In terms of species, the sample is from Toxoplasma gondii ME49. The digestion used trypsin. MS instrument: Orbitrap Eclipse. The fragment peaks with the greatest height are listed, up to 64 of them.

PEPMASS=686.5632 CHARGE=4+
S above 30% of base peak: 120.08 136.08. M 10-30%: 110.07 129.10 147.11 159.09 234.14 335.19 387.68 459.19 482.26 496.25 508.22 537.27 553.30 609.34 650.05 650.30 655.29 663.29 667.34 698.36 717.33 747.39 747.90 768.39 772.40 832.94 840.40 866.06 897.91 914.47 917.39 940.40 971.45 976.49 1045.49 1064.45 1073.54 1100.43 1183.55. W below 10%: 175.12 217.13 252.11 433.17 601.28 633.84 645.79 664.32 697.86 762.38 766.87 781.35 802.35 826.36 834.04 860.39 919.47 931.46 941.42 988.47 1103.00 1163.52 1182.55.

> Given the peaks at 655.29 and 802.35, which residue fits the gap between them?
Measured gap 147.06 versus residue mass 147.07: a match to phenylalanine (F).

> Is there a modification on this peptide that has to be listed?
None to report.

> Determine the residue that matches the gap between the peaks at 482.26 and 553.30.
Gap: 71.04 | Match: alanine (A) | Residue mass: 71.04

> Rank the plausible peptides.
FPGTHDFFDFVHNHGGYTNAFTSK
Probability correct: 99%

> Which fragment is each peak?
120.08 = imm(F), 136.08 = imm(Y), 1045.49 = y10, 717.33 = y13^2, 110.07 = imm(H), 1064.45 = b9, 234.14 = y2, 159.09 = y3-18^2, 129.10 = y1-18, 768.39 = y7, 335.19 = y3, 866.06 = y23^3, 147.11 = y1, 667.34 = y6, 840.40 = y15^2, 655.29 = b6, 897.91 = y16^2, 482.26 = y4, 508.22 = PGTHD internal, 553.30 = y5, 971.45 = y17^2, 1183.55 = y11 M+1, 988.47 = y9, 781.35 = b13^2, 766.87 = y14^2, 1182.55 = y11, 802.35 = b7, 252.11 = HN internal, 217.13 = a2, 931.46 = y8
Likely also present: EDGPGSEGLSGPGFYLYTGR (3+), giving 175.12 = y1, 496.25 = y4, 609.34 = y5, 772.40 = y6, 919.47 = y7, 976.49 = y8, 1073.54 = y9